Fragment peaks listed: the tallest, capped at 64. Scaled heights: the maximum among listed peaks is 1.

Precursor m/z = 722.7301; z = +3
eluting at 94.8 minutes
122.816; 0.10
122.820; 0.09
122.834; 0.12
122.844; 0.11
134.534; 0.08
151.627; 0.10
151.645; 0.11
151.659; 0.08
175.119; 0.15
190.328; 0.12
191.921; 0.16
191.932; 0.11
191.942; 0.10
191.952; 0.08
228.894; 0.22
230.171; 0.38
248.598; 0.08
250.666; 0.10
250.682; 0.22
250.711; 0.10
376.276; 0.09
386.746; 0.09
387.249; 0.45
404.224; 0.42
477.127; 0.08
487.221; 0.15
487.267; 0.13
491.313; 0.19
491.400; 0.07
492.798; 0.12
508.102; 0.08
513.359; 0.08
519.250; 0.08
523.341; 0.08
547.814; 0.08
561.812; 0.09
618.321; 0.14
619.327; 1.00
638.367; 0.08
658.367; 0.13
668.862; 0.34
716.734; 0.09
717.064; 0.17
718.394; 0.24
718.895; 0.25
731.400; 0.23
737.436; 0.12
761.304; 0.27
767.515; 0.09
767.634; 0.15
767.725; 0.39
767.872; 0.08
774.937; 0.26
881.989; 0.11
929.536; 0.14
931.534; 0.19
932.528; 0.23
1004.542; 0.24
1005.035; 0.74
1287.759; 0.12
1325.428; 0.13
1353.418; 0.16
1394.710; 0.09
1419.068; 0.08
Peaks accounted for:
| m/z | ion |
|---|---|
| 175.119 | y1 +R |
| 404.224 | y4 +TAG |
| 519.250 | y5 +D |
| 618.321 | y6 +V |
| 731.400 | y7 +L |
| 929.536 | y9 +VV |
| 387.249 | b3^2+ +[+229.1629]-AK[+229.1629]D |
| 561.812 | b6^2+ +EGY |
| 619.327 | b7^2+ +D |
| 668.862 | b8^2+ +V |
| 718.394 | b9^2+ +V |
| 774.937 | b10^2+ +L |
| 881.989 | b12^2+ +VD |
| 716.734 | precursor-H2O^3+ |
| 230.171 | cleaved tag |
| 717.064 | precursor-H2O^3+ isotope |
| 718.895 | b9^2+ isotope |
Match: [+229.1629]-AK[+229.1629]DEGYDVVLVDTAGR (0.99)
Modifications: a TMT 6/10/11-plex tag on the N-terminus and a TMT 6/10/11-plex tag on K2
Molecular formula: C89[13C]8H158N22[15N]2O31
Theoretical neutral mass: 2165.1734 Da
Mass error: -2.3 ppm
Share of listed intensity explained: 41%
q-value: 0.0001
Source protein: Signal recognition particle receptor FtsY (ftsY, A0AB74IC83)
Organism: Lacticaseibacillus rhamnosus
Neutral mass: 2165.168 Da
Order taken from the database: A1-D3, E4-Y6, T13-G15

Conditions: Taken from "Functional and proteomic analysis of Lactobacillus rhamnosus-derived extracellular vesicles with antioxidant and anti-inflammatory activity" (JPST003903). Origin (species): Lacticaseibacillus rhamnosus. Recorded for this sample: strain: BS-Pro-8 (KCTC 15876BP); material: bacterial vesicles (extracellular vesicles and cell-derived vesicles, pooled); method: TMT 6-plex, nano-LC C18, Orbitrap Exploris 480; tmt channels: extracellular vesicles and cell-derived vesicles. The proteins underwent trypsin digestion. Which fragmentation method? HCD.